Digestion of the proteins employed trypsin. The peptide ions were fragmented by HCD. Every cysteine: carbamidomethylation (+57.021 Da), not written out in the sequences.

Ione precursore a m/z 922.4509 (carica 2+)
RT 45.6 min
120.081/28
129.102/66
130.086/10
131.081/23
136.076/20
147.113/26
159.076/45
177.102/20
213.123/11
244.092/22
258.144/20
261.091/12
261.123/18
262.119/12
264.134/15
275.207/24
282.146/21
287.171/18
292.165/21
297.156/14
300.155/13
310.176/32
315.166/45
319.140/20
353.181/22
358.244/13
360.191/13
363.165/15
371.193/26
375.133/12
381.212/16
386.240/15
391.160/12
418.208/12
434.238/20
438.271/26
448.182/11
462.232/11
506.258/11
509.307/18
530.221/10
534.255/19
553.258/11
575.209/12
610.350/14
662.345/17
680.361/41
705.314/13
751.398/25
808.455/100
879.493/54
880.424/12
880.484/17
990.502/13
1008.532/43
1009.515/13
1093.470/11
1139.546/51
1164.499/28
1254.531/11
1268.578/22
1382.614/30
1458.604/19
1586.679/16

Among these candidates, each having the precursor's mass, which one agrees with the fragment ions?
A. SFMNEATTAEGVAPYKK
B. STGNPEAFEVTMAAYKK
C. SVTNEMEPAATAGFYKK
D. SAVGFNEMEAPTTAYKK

Best fit: D

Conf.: very strong
Matched peaks: 147.113 y1, 275.207 y2, 438.271 y3, 509.307 y4, 610.350 y5, 808.455 y7, 879.493 y8, 1008.532 y9, 159.076 b2, 258.144 b3, 315.166 b4, 462.232 b5, 705.314 b7, 129.102 y1-H2O, 130.086 y1-NH3, 297.156 b4-H2O, 131.081 a2, 287.171 a4, 434.238 a5, 282.146 internal PTT-H2O, 300.155 internal PTT, 319.140 internal GFN, 371.193 internal APTT, 375.133 internal NEM, 391.160 internal FNE, 418.208 internal VGFN, 448.182 internal GFNE, 534.255 internal PTTAY, 662.345 internal PTTAYK, 120.081 immonium F, 136.076 immonium Y